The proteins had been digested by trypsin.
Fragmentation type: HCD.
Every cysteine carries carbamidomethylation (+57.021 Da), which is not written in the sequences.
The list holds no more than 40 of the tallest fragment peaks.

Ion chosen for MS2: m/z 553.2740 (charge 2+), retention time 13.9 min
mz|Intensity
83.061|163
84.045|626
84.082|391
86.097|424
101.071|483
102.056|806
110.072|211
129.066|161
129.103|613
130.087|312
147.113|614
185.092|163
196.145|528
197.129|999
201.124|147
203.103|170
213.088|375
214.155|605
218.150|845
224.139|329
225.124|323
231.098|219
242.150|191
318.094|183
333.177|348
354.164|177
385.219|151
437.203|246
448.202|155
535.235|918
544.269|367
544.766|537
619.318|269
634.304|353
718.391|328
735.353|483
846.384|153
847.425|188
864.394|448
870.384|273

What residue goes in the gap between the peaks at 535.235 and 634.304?
The difference is 99.069, which corresponds to valine (V), residue mass 99.068.

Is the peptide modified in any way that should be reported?
None to report.

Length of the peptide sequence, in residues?
Number of residues: 10.

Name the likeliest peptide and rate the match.
QLETVSDDAK, probability 0.99

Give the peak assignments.
E-H2O immonium = 84.045, K-NH3 immonium = 84.082, L/I immonium = 86.097, a1 = 101.071, E immonium = 102.056, y1-H2O = 129.103, y1-NH3 = 130.087, y1 = 147.113, y2-NH3 = 201.124, internal-ET-CO = 203.103, internal-ET-H2O = 213.088, a2 = 214.155, y2 = 218.150, b2-H2O = 224.139, b2-NH3 = 225.124, internal-ET = 231.098, b2 = 242.150, internal-SDD = 318.094, y3 = 333.177, b3-NH3 = 354.164, y4 = 448.202, y5 = 535.235, p-H2O++ = 544.269, y6 = 634.304, y7 = 735.353, y8-H2O = 846.384, y8 = 864.394, b8-H2O = 870.384

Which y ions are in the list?
y1, y2, y3, y4, y5, y6, y7 and y8.

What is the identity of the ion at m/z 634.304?
The ion y6 gives the peak at m/z 634.304; it corresponds to the last 6 residues (VSDDAK), charge 1+.